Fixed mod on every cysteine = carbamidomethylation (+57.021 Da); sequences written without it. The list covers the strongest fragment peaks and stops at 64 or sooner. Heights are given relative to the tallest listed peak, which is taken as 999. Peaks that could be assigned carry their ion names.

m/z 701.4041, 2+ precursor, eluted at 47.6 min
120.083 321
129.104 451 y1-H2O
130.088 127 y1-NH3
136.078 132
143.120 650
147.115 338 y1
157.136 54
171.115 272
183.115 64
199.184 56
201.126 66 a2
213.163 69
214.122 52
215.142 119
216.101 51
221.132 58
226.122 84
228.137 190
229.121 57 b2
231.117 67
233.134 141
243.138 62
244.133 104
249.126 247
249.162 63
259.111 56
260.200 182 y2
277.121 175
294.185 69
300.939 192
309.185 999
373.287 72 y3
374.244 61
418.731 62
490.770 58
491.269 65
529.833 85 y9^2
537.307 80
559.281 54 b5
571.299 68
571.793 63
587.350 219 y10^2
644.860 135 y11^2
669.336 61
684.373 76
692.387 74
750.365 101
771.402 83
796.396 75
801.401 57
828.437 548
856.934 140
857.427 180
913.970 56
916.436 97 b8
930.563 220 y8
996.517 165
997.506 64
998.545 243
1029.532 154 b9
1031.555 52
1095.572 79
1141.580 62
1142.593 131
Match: IDDKSEDIILLK - 0.99
Modified residues: none | Error: +12.4 ppm | Intensity explained: 24% | Bonds covered: 9 of 11 | From protein: HD domain-containing protein (RAK27_15590, A0AAW9JWT6) | Location: 235-246 | Measured neutral mass: 1400.794 Da | Order not fixed by the main ion series: E6-I8

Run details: Experimental condition: material: bacterial cells; medium: meat simulation medium; time: exponential growth phase. The peptides come from proteins digested with trypsin. The measurements used Q Exactive HF-X as the mass spectrometer and HCD for fragmentation.